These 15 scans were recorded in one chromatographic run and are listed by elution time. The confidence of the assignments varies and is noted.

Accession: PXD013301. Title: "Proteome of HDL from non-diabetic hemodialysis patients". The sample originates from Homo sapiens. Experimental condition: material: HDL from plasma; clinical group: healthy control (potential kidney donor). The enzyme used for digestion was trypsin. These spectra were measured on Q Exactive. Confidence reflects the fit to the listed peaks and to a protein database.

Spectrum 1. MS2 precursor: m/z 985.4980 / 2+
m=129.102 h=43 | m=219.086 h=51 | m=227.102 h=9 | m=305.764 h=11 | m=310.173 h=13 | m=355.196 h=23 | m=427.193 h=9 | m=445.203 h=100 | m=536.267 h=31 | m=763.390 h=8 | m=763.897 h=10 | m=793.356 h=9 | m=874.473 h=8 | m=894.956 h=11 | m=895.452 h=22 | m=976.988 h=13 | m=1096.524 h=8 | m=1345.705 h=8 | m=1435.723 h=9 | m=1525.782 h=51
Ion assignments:
445.203,b4
1525.782,y13
536.267,y4
355.196,internal PEK
895.452,b16^2+i
976.988,prec-NH3^2
310.173,y2
894.956,b16^2
763.897,y13^2+i
793.356,b7
227.102,internal PE
427.193,b4-H2O
763.390,y13^2
1096.524,b9
874.473,y8
Putative peptide: [Carbamidomethyl]-SGKDPNHFRPAGLPEKY [very low]
Measured neutral mass: 1968.981 Da

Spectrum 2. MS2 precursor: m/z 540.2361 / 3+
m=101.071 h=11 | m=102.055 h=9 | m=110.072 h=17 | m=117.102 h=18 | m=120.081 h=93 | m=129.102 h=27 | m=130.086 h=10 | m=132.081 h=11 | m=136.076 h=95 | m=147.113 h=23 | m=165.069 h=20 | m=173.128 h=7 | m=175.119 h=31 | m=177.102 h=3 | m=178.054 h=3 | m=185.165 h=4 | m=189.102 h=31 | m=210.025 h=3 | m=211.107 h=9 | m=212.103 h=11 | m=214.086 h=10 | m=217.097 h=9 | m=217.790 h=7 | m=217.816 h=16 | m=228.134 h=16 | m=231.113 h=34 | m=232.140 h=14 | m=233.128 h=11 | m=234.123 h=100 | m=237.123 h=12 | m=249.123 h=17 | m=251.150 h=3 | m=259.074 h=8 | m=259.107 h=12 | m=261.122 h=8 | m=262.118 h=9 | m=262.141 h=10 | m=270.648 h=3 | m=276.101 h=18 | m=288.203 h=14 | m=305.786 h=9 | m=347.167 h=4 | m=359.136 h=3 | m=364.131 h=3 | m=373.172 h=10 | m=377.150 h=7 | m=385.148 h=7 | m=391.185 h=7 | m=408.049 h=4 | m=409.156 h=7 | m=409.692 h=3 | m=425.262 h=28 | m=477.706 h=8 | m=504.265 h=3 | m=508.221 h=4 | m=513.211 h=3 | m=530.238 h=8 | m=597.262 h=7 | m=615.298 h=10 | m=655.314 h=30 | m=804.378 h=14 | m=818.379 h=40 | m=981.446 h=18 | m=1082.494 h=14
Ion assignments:
234.123,a2
136.076,imm(Y)
120.081,imm(F)
818.379,y6
175.119,y1
655.314,y5
425.262,y3
276.101,internal M[Oxidation]Q
981.446,y7
110.072,imm(H)
288.203,y2
1082.494,y8
101.071,imm(Q)
262.118,b2
597.262,y9-NH3^2
409.156,b3
377.150,internal M[Oxidation]QT
270.648,y4^2
409.692,y6^2
359.136,internal M[Oxidation]QT-H2O
251.150,internal HL
Putative peptide: [Carbamidomethyl]-GFM[Oxidation]QTYYDDHLR [moderate]
Measured neutral mass: 1617.686 Da

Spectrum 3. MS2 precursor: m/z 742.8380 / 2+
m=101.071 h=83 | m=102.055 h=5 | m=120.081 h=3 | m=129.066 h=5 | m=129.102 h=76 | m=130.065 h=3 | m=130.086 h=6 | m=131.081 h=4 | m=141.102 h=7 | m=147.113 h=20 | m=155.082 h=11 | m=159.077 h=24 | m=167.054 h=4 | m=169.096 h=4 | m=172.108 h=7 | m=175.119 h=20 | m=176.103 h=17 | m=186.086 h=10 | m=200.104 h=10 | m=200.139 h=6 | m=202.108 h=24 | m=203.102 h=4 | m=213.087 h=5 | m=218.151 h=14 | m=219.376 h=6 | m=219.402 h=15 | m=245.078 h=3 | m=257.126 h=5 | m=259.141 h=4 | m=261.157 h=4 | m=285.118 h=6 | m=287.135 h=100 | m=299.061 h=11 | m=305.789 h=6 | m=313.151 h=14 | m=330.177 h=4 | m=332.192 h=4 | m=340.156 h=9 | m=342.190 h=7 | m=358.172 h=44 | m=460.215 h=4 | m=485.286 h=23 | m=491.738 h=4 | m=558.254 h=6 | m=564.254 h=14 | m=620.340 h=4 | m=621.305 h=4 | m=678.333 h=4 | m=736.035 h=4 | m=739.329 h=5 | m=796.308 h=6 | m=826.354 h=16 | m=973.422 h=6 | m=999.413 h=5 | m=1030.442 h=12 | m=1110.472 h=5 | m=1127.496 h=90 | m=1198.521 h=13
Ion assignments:
287.135,b3
1127.496,y10
101.071,imm(Q)
129.102,y1-H2O
358.172,b4
159.077,b2
147.113,y1
826.354,y7
564.254,y10^2
1198.521,y11
1030.442,y9
155.082,internal PG
200.104,internal QA
186.086,internal GQ
340.156,b4-H2O
141.102,internal AP-CO
172.108,internal QA-CO
558.254,y5-H2O
130.086,y1-NH3
973.422,y8
257.126,internal GQA
1110.472,y10-NH3
739.329,y6
332.192,y3
259.141,a3
131.081,a2
261.157,y2
169.096,internal AP
330.177,a4
245.078,internal T[Formyl]D
120.081,imm(F)
Putative peptide: TGQAPGFSYT[Formyl]DANK [high]
Precursor mass error: +2.4 ppm; Protein: Cytochrome c (CYCS, P62894); Measured neutral mass: 1483.661 Da

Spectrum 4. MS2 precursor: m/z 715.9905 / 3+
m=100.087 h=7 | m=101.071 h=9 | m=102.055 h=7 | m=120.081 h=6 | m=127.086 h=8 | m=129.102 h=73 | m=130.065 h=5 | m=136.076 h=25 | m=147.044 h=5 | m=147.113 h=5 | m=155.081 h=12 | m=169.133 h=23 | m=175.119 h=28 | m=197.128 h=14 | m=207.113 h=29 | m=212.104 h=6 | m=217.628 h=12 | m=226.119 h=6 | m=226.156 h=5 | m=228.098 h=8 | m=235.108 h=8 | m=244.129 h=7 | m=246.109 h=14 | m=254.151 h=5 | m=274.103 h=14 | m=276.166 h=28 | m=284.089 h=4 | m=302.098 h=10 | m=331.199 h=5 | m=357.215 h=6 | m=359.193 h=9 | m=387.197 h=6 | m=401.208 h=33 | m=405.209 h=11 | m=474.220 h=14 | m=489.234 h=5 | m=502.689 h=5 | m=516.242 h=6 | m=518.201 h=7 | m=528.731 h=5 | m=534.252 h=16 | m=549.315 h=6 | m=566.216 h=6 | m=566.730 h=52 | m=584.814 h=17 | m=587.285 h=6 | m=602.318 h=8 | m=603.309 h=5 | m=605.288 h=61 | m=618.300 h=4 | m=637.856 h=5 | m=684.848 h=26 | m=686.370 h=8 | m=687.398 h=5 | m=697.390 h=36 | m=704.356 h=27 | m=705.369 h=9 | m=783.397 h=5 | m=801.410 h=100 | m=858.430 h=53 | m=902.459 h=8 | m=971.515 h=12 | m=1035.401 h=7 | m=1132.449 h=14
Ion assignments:
801.410,y7
605.288,y5
401.208,y7^2
207.113,a2
276.166,y2
175.119,y1
704.356,y6
136.076,imm(Y)
169.133,internal PV-CO
534.252,y4
197.128,internal PV
405.209,y3
101.071,imm(Q)
235.108,b2
902.459,y8
102.055,imm(E)
516.242,y4-H2O
387.197,y3-H2O
566.216,b9^2
783.397,y7-H2O
Putative peptide: AYKSELEEQLTPVAEETR with an iron(III) ion in place of three protons (+52.911 Da) (unlocalised) [high]
Protein: Apolipoprotein E (APOE, P02649); Measured neutral mass: 2144.950 Da

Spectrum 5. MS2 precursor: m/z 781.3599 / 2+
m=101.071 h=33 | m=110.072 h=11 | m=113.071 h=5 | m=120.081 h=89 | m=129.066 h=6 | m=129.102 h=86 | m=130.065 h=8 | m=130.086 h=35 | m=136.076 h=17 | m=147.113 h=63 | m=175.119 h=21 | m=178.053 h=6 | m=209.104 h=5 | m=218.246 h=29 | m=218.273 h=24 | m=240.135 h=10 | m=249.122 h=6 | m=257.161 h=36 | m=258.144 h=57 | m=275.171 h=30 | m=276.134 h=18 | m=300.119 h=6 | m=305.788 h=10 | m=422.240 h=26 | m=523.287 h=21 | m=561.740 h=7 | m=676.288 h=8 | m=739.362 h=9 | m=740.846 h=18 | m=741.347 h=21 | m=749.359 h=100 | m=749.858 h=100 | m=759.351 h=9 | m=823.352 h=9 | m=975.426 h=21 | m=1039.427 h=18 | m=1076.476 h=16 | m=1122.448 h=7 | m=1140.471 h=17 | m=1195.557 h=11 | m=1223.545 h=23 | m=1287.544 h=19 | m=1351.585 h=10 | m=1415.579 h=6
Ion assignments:
749.858,prec-CH4SO^2+i
749.359,prec-CH4SO^2
120.081,imm(F)
129.102,y1-H2O
147.113,y1
258.144,y2-NH3
257.161,y2-H2O
130.086,y1-NH3
101.071,imm(Q)
275.171,y2
422.240,y3
1223.545,b9-CH4SO
975.426,b7-CH4SO
523.287,y4
1287.544,b9
1039.427,b7
1140.471,b8
1076.476,b8-CH4SO
823.352,b5
739.362,y6
676.288,b4
561.740,b8-H2O^2
Putative peptide: M[Oxidation]RE[Carbamidomethyl]WFSETFQK [very low] / [Carbamidomethyl]-M[Oxidation]REWFSETFQK [very low] / [Carbamidomethyl]-MREW[Oxidation]FSETFQK [very low]
The peaks do not settle the modification site.
Measured neutral mass: 1560.705 Da

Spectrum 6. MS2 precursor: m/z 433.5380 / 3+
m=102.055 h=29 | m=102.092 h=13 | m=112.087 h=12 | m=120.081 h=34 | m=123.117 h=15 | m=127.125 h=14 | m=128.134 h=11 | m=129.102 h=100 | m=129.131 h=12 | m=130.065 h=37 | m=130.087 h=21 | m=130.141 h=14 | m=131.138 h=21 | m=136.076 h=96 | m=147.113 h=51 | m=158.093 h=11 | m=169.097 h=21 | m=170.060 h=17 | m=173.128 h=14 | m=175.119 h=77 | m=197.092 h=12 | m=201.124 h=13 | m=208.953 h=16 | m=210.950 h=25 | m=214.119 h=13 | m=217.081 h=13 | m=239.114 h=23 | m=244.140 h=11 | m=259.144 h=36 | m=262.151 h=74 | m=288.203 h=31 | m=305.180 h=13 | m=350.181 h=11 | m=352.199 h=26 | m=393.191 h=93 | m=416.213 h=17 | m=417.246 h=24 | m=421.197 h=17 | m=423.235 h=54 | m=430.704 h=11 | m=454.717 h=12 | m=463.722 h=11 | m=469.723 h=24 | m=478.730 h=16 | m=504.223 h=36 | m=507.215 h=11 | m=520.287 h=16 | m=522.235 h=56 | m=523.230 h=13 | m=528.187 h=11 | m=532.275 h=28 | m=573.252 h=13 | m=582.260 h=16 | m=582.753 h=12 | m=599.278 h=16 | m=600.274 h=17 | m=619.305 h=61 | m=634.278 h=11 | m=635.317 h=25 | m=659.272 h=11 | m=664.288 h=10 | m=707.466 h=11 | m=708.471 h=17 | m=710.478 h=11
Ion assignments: -
Putative peptide: no peptide assigned
Measured neutral mass: 1297.592 Da

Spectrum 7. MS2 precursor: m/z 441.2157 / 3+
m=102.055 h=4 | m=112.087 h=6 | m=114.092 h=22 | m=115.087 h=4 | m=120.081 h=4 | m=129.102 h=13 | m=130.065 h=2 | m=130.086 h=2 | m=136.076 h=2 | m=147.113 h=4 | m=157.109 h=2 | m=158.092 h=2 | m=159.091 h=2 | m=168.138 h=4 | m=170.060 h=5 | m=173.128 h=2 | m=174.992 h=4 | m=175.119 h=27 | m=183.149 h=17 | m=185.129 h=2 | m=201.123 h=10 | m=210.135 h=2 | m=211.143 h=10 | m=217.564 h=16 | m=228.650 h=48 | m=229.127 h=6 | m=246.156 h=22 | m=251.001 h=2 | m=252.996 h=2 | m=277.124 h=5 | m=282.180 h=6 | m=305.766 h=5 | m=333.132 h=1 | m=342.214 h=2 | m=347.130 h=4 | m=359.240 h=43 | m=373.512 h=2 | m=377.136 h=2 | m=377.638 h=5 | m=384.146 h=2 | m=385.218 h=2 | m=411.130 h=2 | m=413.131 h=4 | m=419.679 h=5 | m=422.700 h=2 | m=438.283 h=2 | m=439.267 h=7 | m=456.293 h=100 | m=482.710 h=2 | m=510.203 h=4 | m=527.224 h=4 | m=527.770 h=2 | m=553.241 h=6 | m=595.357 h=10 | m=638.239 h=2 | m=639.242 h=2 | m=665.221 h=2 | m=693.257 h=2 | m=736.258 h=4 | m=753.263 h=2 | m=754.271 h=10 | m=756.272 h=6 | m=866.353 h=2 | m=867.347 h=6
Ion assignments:
456.293,y4
228.650,y4^2
359.240,y3
175.119,y1
246.156,y2
183.149,internal IP-CO
201.123,a2
211.143,internal IP
439.267,y4-NH3
282.180,internal PLA
229.127,y2-NH3
112.087,imm(R-NH3)
753.263,b6
158.092,y1-NH3
157.109,y1-H2O
342.214,y3-NH3
866.353,b7
638.239,b5
438.283,y4-H2O
377.136,b6^2
185.129,internal LA
Putative peptide: DLKVEDIPLAR + an iron(III) ion in place of three protons (+52.911 Da) (site open) [high]
Protein: Apolipoprotein B-100 (APOB, P04114); Measured neutral mass: 1320.625 Da

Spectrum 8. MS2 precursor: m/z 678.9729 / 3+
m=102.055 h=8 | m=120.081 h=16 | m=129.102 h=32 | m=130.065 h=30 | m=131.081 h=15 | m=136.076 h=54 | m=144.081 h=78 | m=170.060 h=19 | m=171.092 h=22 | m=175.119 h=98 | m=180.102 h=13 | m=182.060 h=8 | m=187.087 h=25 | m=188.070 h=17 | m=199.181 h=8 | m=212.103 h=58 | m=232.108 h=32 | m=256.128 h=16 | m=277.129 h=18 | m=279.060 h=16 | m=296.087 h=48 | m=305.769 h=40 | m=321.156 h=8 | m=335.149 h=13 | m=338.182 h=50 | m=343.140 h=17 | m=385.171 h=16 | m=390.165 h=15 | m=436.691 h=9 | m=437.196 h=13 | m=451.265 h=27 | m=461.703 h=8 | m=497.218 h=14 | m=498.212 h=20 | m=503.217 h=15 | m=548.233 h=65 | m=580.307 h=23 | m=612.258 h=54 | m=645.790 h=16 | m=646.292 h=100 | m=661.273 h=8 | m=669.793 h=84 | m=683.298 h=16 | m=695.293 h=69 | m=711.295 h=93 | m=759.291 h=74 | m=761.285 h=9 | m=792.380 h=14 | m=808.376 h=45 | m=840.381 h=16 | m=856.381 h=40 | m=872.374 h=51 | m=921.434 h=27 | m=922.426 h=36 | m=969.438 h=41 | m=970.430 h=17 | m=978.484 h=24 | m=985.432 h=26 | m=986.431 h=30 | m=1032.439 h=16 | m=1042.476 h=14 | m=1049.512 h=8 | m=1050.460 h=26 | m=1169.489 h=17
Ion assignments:
175.119,y1
711.295,b5
759.291,y5
695.293,y5-CH4SO
548.233,b4
612.258,y4
136.076,imm(Y)
872.374,y6
808.376,y6-CH4SO
1050.460,b9
978.484,y8-CH4SO
498.212,y3
683.298,a5
385.171,b3
256.128,b2
1032.439,b9-H2O
131.081,a1
390.165,internal PEY
1042.476,y8
335.149,y2
436.691,y6^2
1049.512,y9-CH4SO
102.055,imm(E)
Putative peptide: [Carbamidomethyl]-TPEYYPNAGLIM[Oxidation]NYC[Carbamidomethyl]R [low] / TPE[Carbamidomethyl]YYPNAGLIM[Oxidation]NYC[Carbamidomethyl]R [very low]
The peaks do not settle the modification site.
Measured neutral mass: 2033.897 Da

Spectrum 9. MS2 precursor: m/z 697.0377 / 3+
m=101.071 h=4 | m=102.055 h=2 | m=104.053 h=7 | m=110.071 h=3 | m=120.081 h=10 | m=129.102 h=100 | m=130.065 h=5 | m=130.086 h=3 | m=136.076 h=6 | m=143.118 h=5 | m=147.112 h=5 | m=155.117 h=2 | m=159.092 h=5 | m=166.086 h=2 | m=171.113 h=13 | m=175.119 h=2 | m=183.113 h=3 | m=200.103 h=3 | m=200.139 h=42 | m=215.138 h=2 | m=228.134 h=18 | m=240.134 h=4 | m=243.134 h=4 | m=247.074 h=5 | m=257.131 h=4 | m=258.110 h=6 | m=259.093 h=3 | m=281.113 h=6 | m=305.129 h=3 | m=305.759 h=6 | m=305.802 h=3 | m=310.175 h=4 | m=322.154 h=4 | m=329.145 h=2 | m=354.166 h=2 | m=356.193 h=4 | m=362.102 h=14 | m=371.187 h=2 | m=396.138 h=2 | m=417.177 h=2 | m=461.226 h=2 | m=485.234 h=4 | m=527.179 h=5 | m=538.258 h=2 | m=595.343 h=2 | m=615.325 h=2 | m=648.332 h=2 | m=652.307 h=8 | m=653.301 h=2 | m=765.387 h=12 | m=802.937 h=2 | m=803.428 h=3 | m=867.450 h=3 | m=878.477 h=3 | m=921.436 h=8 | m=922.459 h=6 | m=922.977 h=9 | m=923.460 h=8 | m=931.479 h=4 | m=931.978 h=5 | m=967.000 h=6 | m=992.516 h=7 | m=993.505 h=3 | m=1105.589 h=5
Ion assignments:
129.102,a1
200.139,a2
228.134,b2
765.387,y6
922.977,y15-NH3^2
652.307,y5
992.516,y8
967.000,y16^2
258.110,internal QE
136.076,imm(Y)
931.978,y15^2+i
147.112,y1
1105.589,y9
310.175,y2
931.479,y15^2
101.071,imm(Q)
485.234,b4
356.193,b3
243.134,internal EL
867.450,y14^2
259.093,internal EE
200.103,internal AQ
130.086,y1-NH3
878.477,y7
802.937,y13^2
538.258,y4
215.138,internal EL-CO
102.055,imm(E)
329.145,internal AQE
Putative peptide: [Carbamidomethyl]-VAQELEEKLNILNNNYK [high]
Precursor mass error: +2.9 ppm; Protein: Apolipoprotein L1 (APOL1, O14791); Measured neutral mass: 2088.091 Da

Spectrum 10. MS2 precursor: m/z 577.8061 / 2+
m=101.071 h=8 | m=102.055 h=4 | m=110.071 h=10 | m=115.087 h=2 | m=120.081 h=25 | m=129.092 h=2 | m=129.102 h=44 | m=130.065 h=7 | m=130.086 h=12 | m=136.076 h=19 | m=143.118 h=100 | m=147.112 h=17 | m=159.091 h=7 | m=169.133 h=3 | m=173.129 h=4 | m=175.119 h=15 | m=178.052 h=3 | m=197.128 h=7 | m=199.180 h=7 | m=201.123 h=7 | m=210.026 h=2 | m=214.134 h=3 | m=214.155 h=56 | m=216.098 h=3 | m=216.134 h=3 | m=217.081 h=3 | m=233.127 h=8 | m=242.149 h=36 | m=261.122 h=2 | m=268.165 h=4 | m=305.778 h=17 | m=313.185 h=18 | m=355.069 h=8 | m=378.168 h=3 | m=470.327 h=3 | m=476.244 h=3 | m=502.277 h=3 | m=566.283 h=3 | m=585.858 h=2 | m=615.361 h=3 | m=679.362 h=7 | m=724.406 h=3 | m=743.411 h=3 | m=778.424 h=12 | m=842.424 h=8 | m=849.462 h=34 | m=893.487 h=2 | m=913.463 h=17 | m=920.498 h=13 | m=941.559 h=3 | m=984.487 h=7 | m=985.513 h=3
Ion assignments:
143.118,a1
214.155,a2
242.149,b2
849.462,b7
136.076,imm(Y)
313.185,b3
913.463,y7
175.119,y1
920.498,y8-CH4SO
778.424,y6-CH4SO
842.424,y6
984.487,y8
679.362,y5
566.283,y4
502.277,y4-CH4SO
615.361,y5-CH4SO
476.244,b4
Putative peptide: [Carbamidomethyl]-LAAYLM[Oxidation]LMR [moderate] / [Carbamidomethyl]-LAAYLMLM[Oxidation]R [very low]
The peaks do not settle the modification site.
Protein: Apolipoprotein B-100 (APOB, P04114); Measured neutral mass: 1153.598 Da

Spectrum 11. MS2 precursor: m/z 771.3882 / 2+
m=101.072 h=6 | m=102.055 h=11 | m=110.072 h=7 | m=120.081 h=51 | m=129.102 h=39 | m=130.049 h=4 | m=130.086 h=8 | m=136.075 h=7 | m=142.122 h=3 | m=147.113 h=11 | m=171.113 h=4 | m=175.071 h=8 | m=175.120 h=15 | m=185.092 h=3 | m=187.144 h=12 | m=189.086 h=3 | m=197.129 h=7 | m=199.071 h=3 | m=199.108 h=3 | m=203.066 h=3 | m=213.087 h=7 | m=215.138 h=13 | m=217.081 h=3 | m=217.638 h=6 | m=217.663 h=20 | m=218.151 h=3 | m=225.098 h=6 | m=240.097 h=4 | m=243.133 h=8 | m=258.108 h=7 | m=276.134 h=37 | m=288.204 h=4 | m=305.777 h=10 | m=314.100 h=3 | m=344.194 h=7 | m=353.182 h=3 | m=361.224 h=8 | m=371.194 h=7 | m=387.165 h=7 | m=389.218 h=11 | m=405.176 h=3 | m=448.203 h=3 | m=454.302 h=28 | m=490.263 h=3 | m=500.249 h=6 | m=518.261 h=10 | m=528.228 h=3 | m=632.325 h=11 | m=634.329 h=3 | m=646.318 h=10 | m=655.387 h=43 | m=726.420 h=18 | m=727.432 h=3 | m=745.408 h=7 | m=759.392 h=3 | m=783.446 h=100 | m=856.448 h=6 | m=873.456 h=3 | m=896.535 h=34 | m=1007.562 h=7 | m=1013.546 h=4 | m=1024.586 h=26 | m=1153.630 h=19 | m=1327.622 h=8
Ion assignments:
129.102,y1-H2O
215.138,b2
187.144,a2
632.325,y6
102.055,imm(E)
147.113,y1
1327.622,y12
130.086,y1-NH3
745.408,y7
197.129,b2-H2O
856.448,y8-NH3
101.072,imm(Q)
218.151,y2
873.456,y8
448.203,y4
Putative peptide: ITEN[Ammonia-loss]DIQIALDDAK [very low]
Measured neutral mass: 1540.762 Da

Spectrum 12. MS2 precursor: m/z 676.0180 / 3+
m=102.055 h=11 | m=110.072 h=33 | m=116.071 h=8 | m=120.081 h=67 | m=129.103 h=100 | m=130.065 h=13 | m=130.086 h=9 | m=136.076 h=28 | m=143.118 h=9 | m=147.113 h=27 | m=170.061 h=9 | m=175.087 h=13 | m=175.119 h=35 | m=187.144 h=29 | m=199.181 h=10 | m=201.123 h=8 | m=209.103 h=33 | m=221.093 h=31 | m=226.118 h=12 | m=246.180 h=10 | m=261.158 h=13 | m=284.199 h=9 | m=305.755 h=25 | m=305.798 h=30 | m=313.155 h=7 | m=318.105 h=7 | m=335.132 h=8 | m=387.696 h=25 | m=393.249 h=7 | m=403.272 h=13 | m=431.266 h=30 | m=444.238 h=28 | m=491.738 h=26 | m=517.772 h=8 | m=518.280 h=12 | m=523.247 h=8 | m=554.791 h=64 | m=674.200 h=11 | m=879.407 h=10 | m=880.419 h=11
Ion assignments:
129.103,y1-H2O
120.081,imm(F)
110.072,imm(H)
187.144,a2
444.238,b7^2
147.113,y1
387.696,b6^2
261.158,y2
102.055,imm(E)
879.407,y7
130.086,y1-NH3
523.247,y4
517.772,b8^2
Putative peptide: TIHDLH[Carbamidomethyl]LFIENIDFNK [very low] / TIH[Carbamidomethyl]DLHLFIENIDFNK [very low] / TIHD[Carbamidomethyl]LHLFIENIDFNK [very low]
The peaks do not settle the modification site.
Measured neutral mass: 2025.032 Da

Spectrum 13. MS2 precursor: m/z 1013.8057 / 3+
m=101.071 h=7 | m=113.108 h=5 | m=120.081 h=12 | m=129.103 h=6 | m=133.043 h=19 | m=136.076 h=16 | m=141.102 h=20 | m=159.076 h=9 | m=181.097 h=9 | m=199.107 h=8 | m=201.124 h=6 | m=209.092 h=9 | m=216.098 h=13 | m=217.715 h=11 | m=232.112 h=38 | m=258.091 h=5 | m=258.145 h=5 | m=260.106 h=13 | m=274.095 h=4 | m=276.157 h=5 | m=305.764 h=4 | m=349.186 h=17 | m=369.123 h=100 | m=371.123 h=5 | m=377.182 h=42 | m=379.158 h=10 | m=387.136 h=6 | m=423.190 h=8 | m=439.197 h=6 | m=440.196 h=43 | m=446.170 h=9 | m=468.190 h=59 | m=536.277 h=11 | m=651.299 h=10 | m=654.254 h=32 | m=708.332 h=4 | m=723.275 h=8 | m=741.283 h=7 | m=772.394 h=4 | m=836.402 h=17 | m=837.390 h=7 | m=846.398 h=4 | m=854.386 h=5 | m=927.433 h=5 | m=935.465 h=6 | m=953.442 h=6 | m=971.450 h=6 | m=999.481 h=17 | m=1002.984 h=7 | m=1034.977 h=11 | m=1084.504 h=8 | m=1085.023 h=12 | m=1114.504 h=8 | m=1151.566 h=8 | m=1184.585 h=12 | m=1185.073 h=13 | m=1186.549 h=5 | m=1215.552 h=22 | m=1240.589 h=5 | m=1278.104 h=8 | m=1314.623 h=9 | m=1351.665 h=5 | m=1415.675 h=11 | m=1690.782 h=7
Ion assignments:
369.123,b3-H2O
468.190,b4-H2O
377.182,internal FQT
232.112,internal C[Carbamidomethyl]V-CO
654.254,b5-H2O
1215.552,y10
133.043,imm(C(cam))
349.186,internal YGK
999.481,y8
836.402,y7
136.076,imm(Y)
216.098,internal SQ
260.106,internal C[Carbamidomethyl]V
120.081,imm(F)
1184.585,y20^2
1415.675,y12
1034.977,y17^2
536.277,y4
379.158,internal SQY
651.299,y5
209.092,b2-H2O
446.170,internal C[Carbamidomethyl]VE[Carbamidomethyl]
1314.623,y11
199.107,a2
423.190,y3
1084.504,y18^2
1114.504,y9
837.390,y14-NH3^2
101.071,imm(Q)
741.283,b6-H2O
1690.782,y14
1002.984,y17-CH4SO^2
387.136,b3
201.124,internal SL
129.103,y1-H2O
953.442,b8-H2O
971.450,b8
439.197,internal QYF
258.145,y2-H2O
258.091,internal PC[Carbamidomethyl]
276.157,y2
1351.665,y12-CH4SO
927.433,y15^2
854.386,b7-H2O
1186.549,b10
708.332,y12^2
Putative peptide: EPC[Carbamidomethyl]VE[Carbamidomethyl]SLVSQYFQTVTDYGKDLM[Oxidation]EK [moderate]
Measured neutral mass: 3038.395 Da

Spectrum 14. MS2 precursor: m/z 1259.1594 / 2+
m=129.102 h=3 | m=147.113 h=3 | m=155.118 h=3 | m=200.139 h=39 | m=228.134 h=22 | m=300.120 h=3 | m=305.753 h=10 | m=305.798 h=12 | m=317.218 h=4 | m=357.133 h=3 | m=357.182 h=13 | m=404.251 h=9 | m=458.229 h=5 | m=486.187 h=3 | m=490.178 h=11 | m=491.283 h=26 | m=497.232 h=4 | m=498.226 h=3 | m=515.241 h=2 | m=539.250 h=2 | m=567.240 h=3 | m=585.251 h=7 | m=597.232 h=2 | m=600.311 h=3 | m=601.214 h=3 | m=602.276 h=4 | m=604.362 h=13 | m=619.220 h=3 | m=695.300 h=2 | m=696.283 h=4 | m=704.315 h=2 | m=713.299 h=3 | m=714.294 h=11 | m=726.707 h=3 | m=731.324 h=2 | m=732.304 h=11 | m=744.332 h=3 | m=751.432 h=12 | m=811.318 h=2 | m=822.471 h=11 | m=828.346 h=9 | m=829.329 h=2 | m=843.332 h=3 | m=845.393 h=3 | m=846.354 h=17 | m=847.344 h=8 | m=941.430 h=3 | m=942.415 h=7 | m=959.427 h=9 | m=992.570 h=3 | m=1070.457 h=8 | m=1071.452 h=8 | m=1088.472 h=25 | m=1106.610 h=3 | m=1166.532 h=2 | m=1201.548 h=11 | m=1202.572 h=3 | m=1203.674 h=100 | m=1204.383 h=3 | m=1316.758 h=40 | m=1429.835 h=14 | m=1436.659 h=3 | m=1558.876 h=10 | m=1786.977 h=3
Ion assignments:
1203.674,y12
1316.758,y13
200.139,a2
491.283,y5
1088.472,b10
228.134,b2
846.354,b8
1429.835,y14
357.182,b3
604.362,y6
751.432,y7
822.471,y8
1201.548,b11
1558.876,y15
959.427,b9
828.346,b8-H2O
404.251,y4
1071.452,b10-H2O+i
1070.457,b10-H2O
458.229,b4
317.218,y3
602.276,b6
497.232,b5-H2O
129.102,y1-H2O
992.570,y10
600.311,internal PNGLAF
713.299,b7-H2O
1786.977,y17
1106.610,y11
941.430,b9-H2O
147.113,y1
731.324,b7
515.241,b5
Putative peptide: [Carbamidomethyl]-GIETGSEDLEILPNGLAFISSGLK [moderate]
Measured neutral mass: 2516.304 Da

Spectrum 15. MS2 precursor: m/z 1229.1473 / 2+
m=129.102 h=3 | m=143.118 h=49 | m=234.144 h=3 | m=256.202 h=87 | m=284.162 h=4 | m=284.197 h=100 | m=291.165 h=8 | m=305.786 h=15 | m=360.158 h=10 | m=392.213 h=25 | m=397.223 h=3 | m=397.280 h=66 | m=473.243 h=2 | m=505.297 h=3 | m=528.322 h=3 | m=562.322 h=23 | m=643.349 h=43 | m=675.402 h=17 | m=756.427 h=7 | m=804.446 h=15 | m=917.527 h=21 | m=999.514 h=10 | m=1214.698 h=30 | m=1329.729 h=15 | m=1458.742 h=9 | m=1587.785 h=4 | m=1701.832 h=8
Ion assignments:
284.197,b2
256.202,a2
397.280,b3
143.118,a1
643.349,b5
1214.698,y12
392.213,y4
562.322,y6
917.527,y9
675.402,y7
804.446,y8
1329.729,y13
999.514,b8
360.158,internal LMD
291.165,y3
1701.832,y16
756.427,b6
528.322,b4
234.144,y2
505.297,y5
129.102,y1-H2O
473.243,internal LLMD
Putative peptide: [Carbamidomethyl]-ILLMDLNEEDPTVLELGITGSK [moderate]
Measured neutral mass: 2456.280 Da